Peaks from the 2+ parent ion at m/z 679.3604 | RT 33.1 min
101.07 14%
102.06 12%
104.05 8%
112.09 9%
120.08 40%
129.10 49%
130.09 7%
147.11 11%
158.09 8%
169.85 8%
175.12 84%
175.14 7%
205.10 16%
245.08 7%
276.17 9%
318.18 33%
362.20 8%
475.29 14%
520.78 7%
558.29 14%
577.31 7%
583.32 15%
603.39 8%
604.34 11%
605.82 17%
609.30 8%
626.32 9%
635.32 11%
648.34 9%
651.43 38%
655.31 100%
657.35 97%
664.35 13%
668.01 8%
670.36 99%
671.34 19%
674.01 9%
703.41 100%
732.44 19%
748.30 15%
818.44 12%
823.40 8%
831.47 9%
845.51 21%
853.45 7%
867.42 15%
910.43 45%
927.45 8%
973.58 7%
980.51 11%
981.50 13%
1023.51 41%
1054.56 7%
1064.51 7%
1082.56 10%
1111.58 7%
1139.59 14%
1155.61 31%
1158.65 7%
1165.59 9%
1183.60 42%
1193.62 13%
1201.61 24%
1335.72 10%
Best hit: FGILSDVVQTTR plus a sodium ion in place of a proton (+21.982 Da), site not determined, probability 90%
From protein: Methyl-coenzyme M reductase subunit alpha (mcrA, Q6LWZ5)
Location: 287-298
Protein's organism: Methanococcus maripaludis
Observed mass: 1356.706 Da
Fragment annotation: Imm-Q at 101.07, Imm-R-NH3 at 112.09, Imm-F at 120.08, y1-NH3 at 158.09, y1 at 175.12, b2 at 205.10, y2 at 276.17, b3 at 318.18, y9²⁺ at 520.78, y10²⁺ at 577.31, y5 at 604.34, y11²⁺ at 605.82, b6 at 655.31, precursor-H2O²⁺ at 670.36, y6 at 703.41, y7-NH3 at 823.40, b8 at 853.45, y8-NH3 at 910.43, y8 at 927.45, b9 at 981.50, y9-NH3 at 1023.51, a10 at 1054.56, b10 at 1082.56, a11 at 1155.61, b11-H2O at 1165.59, b11 at 1183.60, y11-NH3 at 1193.62

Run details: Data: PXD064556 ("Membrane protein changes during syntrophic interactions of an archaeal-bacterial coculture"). Species listed for the study: Nitratidesulfovibrio vulgaris str. Hildenborough and Methanococcus maripaludis S2. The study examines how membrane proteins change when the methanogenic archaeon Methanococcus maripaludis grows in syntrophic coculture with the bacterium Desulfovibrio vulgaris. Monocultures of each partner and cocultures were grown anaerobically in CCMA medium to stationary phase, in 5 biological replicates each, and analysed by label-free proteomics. Sample details: treatment: monoculture; material: whole cells; medium: CCMA medium, anaerobic, 37 °C; time: stationary phase. Peptides were generated by digestion with trypsin. Acquisition: HCD on Orbitrap Exploris 480.